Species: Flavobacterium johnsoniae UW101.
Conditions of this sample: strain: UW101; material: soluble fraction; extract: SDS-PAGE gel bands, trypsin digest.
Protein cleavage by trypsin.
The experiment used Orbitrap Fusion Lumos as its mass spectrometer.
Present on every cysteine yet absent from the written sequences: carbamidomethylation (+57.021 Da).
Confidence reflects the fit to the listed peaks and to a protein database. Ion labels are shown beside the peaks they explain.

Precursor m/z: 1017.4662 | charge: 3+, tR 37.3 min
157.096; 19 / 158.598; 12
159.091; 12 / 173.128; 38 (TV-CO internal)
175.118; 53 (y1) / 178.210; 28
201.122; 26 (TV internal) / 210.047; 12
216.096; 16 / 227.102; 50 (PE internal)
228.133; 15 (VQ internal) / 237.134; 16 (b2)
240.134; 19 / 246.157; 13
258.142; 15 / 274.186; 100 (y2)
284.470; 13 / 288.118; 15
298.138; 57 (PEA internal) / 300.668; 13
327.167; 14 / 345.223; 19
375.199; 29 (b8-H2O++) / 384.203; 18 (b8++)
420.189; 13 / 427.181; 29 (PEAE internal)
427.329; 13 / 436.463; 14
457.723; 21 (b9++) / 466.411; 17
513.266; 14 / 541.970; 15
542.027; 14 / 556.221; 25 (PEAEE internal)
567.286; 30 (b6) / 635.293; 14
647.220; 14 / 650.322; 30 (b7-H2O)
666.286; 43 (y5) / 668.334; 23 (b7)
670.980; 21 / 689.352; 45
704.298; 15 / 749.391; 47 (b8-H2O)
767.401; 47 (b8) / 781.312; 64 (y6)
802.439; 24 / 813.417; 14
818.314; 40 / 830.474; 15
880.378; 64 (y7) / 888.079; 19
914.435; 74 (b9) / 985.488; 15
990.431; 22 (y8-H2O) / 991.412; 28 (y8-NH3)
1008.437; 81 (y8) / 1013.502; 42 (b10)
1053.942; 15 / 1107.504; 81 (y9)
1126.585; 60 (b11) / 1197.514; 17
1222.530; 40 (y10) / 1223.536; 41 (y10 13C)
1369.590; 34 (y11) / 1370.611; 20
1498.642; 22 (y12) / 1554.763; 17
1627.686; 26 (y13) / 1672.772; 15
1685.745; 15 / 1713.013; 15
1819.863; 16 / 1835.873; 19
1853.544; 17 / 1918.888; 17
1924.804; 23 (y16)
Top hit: VHTSAATVM(+15.99)VLPEAEEFDVQVDM(+31.99)NDVR (confidence 85%); something else (confidence 15%)
Modifications: oxidation on M9 and dioxidation on M23; Elemental formula: C128H204N34O48S2; Theoretical neutral mass: 3049.4009 Da; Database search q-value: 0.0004; Species: Flavobacterium johnsoniae